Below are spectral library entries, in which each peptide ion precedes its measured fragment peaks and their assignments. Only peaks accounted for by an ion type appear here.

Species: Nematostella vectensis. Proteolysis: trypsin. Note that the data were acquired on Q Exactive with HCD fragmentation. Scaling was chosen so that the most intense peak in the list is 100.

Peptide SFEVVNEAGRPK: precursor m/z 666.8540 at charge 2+
102.056: 13 [imm. E]
120.081: 22 [imm. F]
129.103: 43 [y(1)-H2O]
130.087: 6 [y(1)-NH3]
147.113: 15 [y(1)]
201.124: 16 [EV-CO internal]
207.113: 97 [a(2)]
226.156: 14 [y(2)-H2O]
229.118: 10 [EV internal]
235.108: 74 [b(2)]
244.167: 18 [y(2)]
364.151: 100 [b(3)]
435.228: 11 [a(4)]
457.291: 15 [y(4)]
463.220: 44 [b(4)]
485.283: 7 [y(9)(2+)]
528.327: 27 [y(5)]
549.801: 15 [y(10)(2+)]
562.288: 6 [b(5)]
623.339: 6 [y(11)(2+)]
657.371: 16 [y(6)]
754.391: 8 [y(7)-NH3]
771.413: 72 [y(7)]
853.462: 9 [y(8)-NH3]
870.482: 71 [y(8)]
969.554: 30 [y(9)]
1089.533: 11 [b(10)]
1098.591: 20 [y(10)]
ID confidence: almost certain

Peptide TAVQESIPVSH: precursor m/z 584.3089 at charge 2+
84.045: 9 [imm. E-H2O]
86.097: 52 [imm. L/I]
101.072: 12 [imm. Q]
102.056: 8 [imm. E]
110.072: 13 [imm. H]
143.118: 49 [AV-CO internal]
145.098: 32 [a(2)]
156.077: 26 [y(1)]
169.134: 5 [PV-CO internal]
171.113: 26 [AV internal]
173.093: 74 [b(2)]
173.129: 5 [SI-CO internal]
197.129: 4 [PV internal]
201.123: 4 [SI internal]
225.099: 9 [y(2)-H2O]
228.135: 25 [VQ internal]
243.110: 37 [y(2)]
258.110: 7 [QE internal]
272.161: 13 [b(3)]
284.162: 8 [PVS internal]
357.177: 5 [VQE internal]
400.220: 4 [b(4)]
421.217: 6 [y(4)-H2O]
439.232: 100 [y(4)]
439.724: 12 [y(8)-H2O(2+)]
552.315: 9 [y(5)]
750.388: 7 [y(7)-H2O]
768.391: 25 [y(7)]
879.424: 18 [y(8)-NH3]
896.452: 10 [y(8)]
ID confidence: almost certain

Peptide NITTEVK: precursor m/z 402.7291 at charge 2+
72.082: 11 [imm. V]
74.061: 6 [imm. T]
84.045: 3 [imm. E-H2O]
84.082: 22 [imm. K-NH3]
86.097: 68 [imm. L/I]
87.056: 11 [a(1)]
102.056: 3 [imm. E]
129.103: 23 [y(1)-H2O]
130.087: 8 [y(1)-NH3]
147.113: 16 [y(1)]
185.093: 7 [TT-H2O internal]
200.140: 100 [a(2)]
203.103: 3 [TT internal]
228.135: 9 [b(2)]
246.182: 25 [y(2)]
314.136: 9 [TTE-H2O internal]
332.146: 11 [TTE internal]
357.215: 4 [y(3)-H2O]
375.223: 3 [y(3)]
430.229: 3 [b(4)]
431.215: 2 [TTEV internal]
476.275: 13 [y(4)]
559.313: 2 [y(5)-H2O]
577.321: 55 [y(5)]
ID confidence: almost certain

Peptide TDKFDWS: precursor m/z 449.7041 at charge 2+
74.061: 71 [a(1)]
84.082: 46 [imm. K-NH3]
88.040: 14 [y(1)-H2O]
106.051: 100 [y(1)]
120.081: 46 [imm. F]
159.092: 96 [imm. W]
189.087: 19 [a(2)]
217.083: 14 [b(2)]
292.129: 13 [y(2)]
391.199: 15 [DKF internal]
492.246: 5 [b(4)]
577.279: 5 [KFDW internal]
607.271: 26 [b(5)]
664.310: 5 [y(5)-H2O]
682.318: 7 [y(5)]
797.348: 7 [y(6)]
ID confidence: highly likely

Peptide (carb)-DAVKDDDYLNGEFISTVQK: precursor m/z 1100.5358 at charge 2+
201.123: 17 [IS internal]
228.135: 13 [LN internal]
230.078: 100 [b(2)]
244.130: 12 [KD internal]
257.161: 36 [y(2)-H2O]
258.146: 44 [y(2)-NH3]
275.172: 42 [y(2)]
301.150: 37 [a(3)]
329.146: 30 [b(3)]
374.243: 10 [y(3)]
475.292: 15 [y(4)]
562.322: 81 [y(5)]
572.270: 15 [b(5)]
687.298: 15 [b(6)]
822.470: 12 [y(7)]
936.456: 45 [y(16)(2+)]
1008.541: 40 [y(9)]
1021.503: 17 [y(18)(2+)]
1092.019: 63 [precursor-NH3(2+)]
1122.584: 54 [y(10)]
1235.660: 16 [y(11)]
1398.737: 20 [y(12)]
1399.732: 20 [y(12) iso1]
1513.747: 12 [y(13)]
1628.797: 12 [y(14)]
1743.827: 66 [y(15)]
1871.912: 12 [y(16)]
ID confidence: highly likely